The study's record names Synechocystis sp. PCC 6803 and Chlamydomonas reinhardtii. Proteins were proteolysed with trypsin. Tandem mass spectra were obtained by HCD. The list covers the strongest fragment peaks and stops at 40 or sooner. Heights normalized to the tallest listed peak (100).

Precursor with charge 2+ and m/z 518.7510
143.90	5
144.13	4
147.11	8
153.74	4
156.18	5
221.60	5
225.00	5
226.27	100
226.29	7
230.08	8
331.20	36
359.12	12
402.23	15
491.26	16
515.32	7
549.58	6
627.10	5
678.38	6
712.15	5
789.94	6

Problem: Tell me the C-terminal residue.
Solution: Lysine, K.

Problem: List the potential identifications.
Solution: NDEYIAPSK (99%)

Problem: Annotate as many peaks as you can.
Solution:
- 147.11: y1
- 331.20: y3
- 402.23: y4
- 515.32: y5
- 678.38: y6
- 230.08: b2
- 359.12: b3

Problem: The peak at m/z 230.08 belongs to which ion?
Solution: The ion observed at m/z 230.08 is b2. It represents the first 2 residues (ND), charge 1+.

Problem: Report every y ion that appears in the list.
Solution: y1, y3, y4, y5 and y6.

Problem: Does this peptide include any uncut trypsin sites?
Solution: Zero.

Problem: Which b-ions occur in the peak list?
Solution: b2 and b3.